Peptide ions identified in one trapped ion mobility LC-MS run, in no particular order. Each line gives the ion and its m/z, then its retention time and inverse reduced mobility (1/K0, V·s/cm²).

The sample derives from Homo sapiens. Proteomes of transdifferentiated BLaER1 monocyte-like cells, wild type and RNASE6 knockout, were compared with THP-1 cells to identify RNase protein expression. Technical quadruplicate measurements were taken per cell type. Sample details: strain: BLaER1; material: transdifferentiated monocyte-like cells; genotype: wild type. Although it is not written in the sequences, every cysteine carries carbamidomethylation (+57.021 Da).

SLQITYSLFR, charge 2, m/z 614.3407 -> 1/K0 0.918, RT 74.4 min
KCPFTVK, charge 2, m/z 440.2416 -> 1/K0 0.847, RT 26.3 min
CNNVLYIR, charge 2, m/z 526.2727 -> 1/K0 0.892, RT 34.3 min
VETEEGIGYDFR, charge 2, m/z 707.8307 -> 1/K0 0.966, RT 48.4 min
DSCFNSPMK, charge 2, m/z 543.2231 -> 1/K0 0.853, RT 23.6 min
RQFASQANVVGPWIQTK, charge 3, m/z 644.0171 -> 1/K0 0.841, RT 55.3 min
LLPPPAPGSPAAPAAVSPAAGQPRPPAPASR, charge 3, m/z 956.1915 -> 1/K0 1.197, RT 54.7 min
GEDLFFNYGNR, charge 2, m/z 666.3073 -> 1/K0 0.958, RT 63.5 min
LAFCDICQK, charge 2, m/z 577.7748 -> 1/K0 0.895, RT 42.6 min
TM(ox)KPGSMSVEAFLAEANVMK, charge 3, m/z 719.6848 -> 1/K0 0.887, RT 80.3 min
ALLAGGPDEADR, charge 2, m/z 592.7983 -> 1/K0 0.923, RT 27.7 min
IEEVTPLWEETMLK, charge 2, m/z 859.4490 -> 1/K0 1.095, RT 80.6 min
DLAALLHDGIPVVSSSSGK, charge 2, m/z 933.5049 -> 1/K0 1.176, RT 82.5 min
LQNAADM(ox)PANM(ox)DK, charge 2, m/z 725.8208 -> 1/K0 0.974, RT 7.6 min
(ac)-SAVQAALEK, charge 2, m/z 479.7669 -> 1/K0 0.821, RT 19.7 min
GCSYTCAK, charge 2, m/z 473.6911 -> 1/K0 0.821, RT 5.9 min
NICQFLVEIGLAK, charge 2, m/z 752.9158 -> 1/K0 1.009, RT 90.5 min
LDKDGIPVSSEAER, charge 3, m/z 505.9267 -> 1/K0 0.768, RT 22.8 min
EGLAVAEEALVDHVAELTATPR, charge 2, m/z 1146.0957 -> 1/K0 1.370, RT 87.0 min
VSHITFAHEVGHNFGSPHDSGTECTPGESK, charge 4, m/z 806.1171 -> 1/K0 0.963, RT 31.4 min
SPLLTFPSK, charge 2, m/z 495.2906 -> 1/K0 0.829, RT 53.4 min
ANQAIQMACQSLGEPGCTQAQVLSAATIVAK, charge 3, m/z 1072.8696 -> 1/K0 1.205, RT 81.7 min
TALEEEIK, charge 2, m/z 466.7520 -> 1/K0 0.830, RT 23.0 min
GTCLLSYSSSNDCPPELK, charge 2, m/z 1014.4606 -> 1/K0 1.154, RT 59.9 min
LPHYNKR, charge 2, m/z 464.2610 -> 1/K0 0.809, RT 6.4 min
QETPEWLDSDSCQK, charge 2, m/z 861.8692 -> 1/K0 1.043, RT 41.5 min
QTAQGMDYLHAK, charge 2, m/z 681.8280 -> 1/K0 0.991, RT 21.6 min
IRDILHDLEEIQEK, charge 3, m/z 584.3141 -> 1/K0 0.861, RT 68.3 min
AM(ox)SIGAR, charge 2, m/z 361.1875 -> 1/K0 0.709, RT 5.6 min
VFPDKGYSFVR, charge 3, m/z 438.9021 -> 1/K0 0.798, RT 43.6 min
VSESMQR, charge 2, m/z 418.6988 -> 1/K0 0.770, RT 6.2 min
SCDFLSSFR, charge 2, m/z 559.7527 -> 1/K0 0.879, RT 62.8 min
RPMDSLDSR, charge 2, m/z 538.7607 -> 1/K0 0.868, RT 9.8 min
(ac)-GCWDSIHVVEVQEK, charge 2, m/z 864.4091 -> 1/K0 1.099, RT 60.1 min
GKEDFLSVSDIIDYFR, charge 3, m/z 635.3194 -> 1/K0 0.878, RT 90.7 min
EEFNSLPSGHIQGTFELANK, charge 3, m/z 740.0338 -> 1/K0 0.899, RT 65.3 min
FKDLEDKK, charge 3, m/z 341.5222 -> 1/K0 0.674, RT 5.8 min
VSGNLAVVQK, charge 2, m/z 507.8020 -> 1/K0 0.828, RT 19.5 min
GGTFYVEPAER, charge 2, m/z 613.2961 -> 1/K0 0.902, RT 33.9 min
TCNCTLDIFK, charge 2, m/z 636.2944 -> 1/K0 0.951, RT 55.3 min
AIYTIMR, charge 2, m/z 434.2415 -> 1/K0 0.792, RT 38.2 min
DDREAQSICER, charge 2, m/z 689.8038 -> 1/K0 0.950, RT 8.9 min
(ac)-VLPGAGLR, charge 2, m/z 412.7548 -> 1/K0 0.787, RT 40.5 min
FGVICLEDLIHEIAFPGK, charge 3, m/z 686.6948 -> 1/K0 0.931, RT 95.2 min
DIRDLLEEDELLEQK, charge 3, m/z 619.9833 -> 1/K0 0.862, RT 80.7 min
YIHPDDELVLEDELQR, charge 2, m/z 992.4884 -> 1/K0 1.171, RT 66.0 min
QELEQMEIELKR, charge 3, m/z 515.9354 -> 1/K0 0.816, RT 48.4 min
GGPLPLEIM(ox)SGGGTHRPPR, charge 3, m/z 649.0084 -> 1/K0 0.885, RT 34.7 min
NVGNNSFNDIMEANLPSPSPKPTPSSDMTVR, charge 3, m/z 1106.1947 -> 1/K0 1.040, RT 72.3 min
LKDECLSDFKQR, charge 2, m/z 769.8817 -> 1/K0 1.029, RT 35.5 min